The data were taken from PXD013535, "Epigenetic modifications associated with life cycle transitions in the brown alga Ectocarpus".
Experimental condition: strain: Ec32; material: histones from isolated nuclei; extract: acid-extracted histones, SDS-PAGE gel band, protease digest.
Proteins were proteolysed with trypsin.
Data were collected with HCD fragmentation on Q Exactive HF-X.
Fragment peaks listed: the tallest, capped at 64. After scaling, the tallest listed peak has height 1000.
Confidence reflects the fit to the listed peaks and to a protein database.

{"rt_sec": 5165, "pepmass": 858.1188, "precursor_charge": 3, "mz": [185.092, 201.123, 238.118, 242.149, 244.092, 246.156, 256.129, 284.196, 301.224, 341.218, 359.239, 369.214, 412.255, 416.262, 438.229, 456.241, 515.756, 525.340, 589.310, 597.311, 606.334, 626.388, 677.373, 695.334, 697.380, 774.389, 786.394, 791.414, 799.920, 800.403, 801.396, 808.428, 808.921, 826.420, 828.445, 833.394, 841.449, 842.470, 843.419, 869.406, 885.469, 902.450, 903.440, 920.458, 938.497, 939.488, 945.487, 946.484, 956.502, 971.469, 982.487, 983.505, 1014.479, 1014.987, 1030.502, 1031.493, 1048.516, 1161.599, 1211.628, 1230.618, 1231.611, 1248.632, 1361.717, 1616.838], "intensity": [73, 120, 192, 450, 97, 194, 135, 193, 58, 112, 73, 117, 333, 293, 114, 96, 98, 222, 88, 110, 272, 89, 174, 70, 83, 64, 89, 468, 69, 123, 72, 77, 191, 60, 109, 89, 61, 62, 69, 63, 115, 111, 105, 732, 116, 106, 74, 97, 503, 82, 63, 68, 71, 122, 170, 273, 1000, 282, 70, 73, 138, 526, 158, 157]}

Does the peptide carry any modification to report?
Yes, the peptide bears oxidation to kynurenine on W21.

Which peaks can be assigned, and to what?
246.156 y2, 359.239 y3, 416.262 y4, 606.334 y5, 677.373 y6, 791.414 y7, 920.458 y8, 1048.516 y9, 1161.599 y10, 1248.632 y11, 1361.717 y12, 1616.838 y15, 808.921 y15^2+, 284.196 b3, 412.255 b4, 525.340 b5, 626.388 b6, 828.445 b8, 885.469 b9, 956.502 b10, 1211.628 b13, 589.310 y5-NH3, 774.389 y7-NH3, 902.450 y8-H2O, 1030.502 y9-H2O, 1031.493 y9-NH3, 515.756 y9-H2O^2+, 1230.618 y11-H2O, 1231.611 y11-NH3, 799.920 y15-H2O^2+, 800.403 y15-NH3^2+, 938.497 b10-H2O, 185.092 int PS, 201.123 int LS, 238.118 int APS-H2O, 242.149 int LQ, 244.092 int EN, 256.129 int APS, 341.218 int VLQ, 369.214 int PSAL, 456.241 int PSALS

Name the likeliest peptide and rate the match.
1. AVLQITSDGAPSALSIQENAW(kyn)GLAR (0.90)

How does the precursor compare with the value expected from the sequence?
The mass error is +2.1 ppm, as the calculated m/z is 858.1170.

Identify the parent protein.
Fructose-bisphosphate aldolase (FBA1, D7FNZ9), residues 184 to 208.

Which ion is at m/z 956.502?
The ion observed at m/z 956.502 is b10. It represents the first 10 residues (AVLQITSDGA), charge 1+.